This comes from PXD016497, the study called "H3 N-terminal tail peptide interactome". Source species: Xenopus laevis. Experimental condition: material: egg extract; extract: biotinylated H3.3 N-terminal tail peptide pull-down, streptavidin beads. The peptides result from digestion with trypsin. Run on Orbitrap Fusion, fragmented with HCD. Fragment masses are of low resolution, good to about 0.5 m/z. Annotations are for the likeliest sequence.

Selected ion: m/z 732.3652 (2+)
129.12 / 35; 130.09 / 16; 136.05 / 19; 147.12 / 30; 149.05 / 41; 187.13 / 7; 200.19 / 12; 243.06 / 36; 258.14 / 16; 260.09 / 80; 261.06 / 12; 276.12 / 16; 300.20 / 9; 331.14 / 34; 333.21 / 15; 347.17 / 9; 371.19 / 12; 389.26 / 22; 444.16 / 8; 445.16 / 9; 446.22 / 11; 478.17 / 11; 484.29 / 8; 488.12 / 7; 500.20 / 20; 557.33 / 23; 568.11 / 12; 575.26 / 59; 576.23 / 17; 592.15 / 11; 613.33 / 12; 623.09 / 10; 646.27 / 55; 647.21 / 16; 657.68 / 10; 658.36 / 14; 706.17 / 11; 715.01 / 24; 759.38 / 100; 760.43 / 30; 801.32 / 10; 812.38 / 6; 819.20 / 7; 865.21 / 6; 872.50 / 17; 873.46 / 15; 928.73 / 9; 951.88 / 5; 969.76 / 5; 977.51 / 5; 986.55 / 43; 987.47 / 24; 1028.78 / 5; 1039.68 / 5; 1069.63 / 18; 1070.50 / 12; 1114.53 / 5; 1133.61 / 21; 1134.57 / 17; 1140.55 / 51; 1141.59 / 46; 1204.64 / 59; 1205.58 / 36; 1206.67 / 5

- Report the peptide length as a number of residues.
  Length: 13 residues.

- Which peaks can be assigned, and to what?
  147.12 is y1 +K; 276.12 is y2 +E; 389.26 is y3 +L; 575.26 is y5 +GE; 646.27 is y6 +A; 759.38 is y7 +L; 872.50 is y8 +I; 986.55 is y9 +N; 1133.61 is y10 +M[+15.9949]; 1204.64 is y11 +A; 260.09 is b2 +MQ; 331.14 is b3 +A; 478.17 is b4 +M[+15.9949]; 592.15 is b5 +N; 129.12 is y1-H2O; 258.14 is y2-H2O; 500.20 is y4-H2O; 557.33 is y5-H2O; 243.06 is b2-NH3; 801.32 is b7-NH3; 371.19 is y3-H2O or y7-H2O++; 576.23 is y5 iso1; 647.21 is y6 iso1; 760.43 is y7 iso1; 987.47 is y9 iso1; 1134.57 is y10 iso1; 1205.58 is y11 iso1

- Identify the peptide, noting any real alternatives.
  1) MQAM[+15.9949]NILAGELEK: secure

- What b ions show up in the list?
  b2, b3, b4 and b5.

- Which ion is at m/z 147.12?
  The peak at m/z 147.12 is y1: the last residue (K), charge 1+.